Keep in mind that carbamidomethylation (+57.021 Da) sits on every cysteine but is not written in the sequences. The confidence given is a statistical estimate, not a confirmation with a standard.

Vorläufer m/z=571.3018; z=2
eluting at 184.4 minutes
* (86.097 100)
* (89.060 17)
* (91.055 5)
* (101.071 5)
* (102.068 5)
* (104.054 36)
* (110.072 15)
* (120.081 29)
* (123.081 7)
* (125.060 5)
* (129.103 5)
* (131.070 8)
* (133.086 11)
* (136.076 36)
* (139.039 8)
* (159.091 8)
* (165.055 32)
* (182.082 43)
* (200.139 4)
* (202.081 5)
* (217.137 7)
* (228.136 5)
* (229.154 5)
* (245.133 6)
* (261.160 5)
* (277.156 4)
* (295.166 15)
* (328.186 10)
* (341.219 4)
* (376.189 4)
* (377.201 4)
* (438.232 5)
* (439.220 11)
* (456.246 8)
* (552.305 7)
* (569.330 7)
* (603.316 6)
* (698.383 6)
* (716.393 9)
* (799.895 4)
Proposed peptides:
  QVLDLFMLY - 0.99
PTMs: none; Chemical formula: C55H84N10O14S; Calculated mass: 1140.5889 Da; Precursor mass error: +0.1 ppm; Explained intensity: 71%; Bond coverage: 7 of 8; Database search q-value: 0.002; Protein: AT-rich interactive domain-containing protein 3A (ARID3A, Q99856); Location: 268-276; Measured neutral mass: 1140.589 Da; Cleavage: one end was not made by the enzyme; Residues whose order the peaks leave open: Q1-V2
Fragment ions:
86.097: imm. L/I
101.071: a1
104.054: imm. M
120.081: imm. F
136.076: imm. Y
182.082: y1
200.139: a2
217.137: internal-ML-CO
228.136: b2
245.133: internal-ML
261.160: internal-LF
277.156: y2-H2O
295.166: y2
328.186: internal-VLD
341.219: b3
376.189: internal-DLF
438.232: b4-H2O
439.220: b4-NH3
456.246: b4
552.305: b5-NH3
569.330: b5
698.383: b6-H2O
716.393: b6

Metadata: Protein digestion was performed with trypsin. The instrument was Q Exactive HF, and the fragmentation method was HCD.